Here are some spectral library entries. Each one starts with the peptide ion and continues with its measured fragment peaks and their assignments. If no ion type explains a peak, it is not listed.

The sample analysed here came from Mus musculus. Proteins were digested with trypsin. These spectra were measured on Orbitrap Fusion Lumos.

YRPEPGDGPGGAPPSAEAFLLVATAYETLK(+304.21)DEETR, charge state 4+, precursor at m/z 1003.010
(120.080 182) "imm F"
(136.075 129) "imm Y"
(175.118 168) "y1"
(212.102 56) "internal-GPG"
(270.108 87) "internal-PGD"
(276.166 135) "y2"
(282.142 188) "internal-PPS"
(303.144 151) "b2-NH3"
(305.214 216) "whole tag"
(320.171 98) "b2"
(327.129 57) "internal-PGDG"
(353.181 134) "internal-APPS"
(385.171 103) "internal-PSAE"
(405.209 64) "y3"
(456.207 62) "internal-PSAEA"
(482.224 312) "internal-PPSAE"
(534.251 306) "y4"
(546.266 176) "b4"
(553.261 275) "internal-PPSAEA"
(648.360 56) "y8++"
(815.367 618) "b7"
(872.389 206) "b8"
(1083.486 176) "b11"
(1126.525 999) "a12"
(1154.520 915) "b12"
(1295.710 157) "y8"
(1424.755 104) "y9"
(1587.816 212) "y10"
(1635.735 106) "b17"
(1658.850 193) "y11"
(1706.775 152) "b18"
(1759.898 123) "y12"
(1830.936 296) "y13"
(1930.006 208) "y14"
Match probability: 99%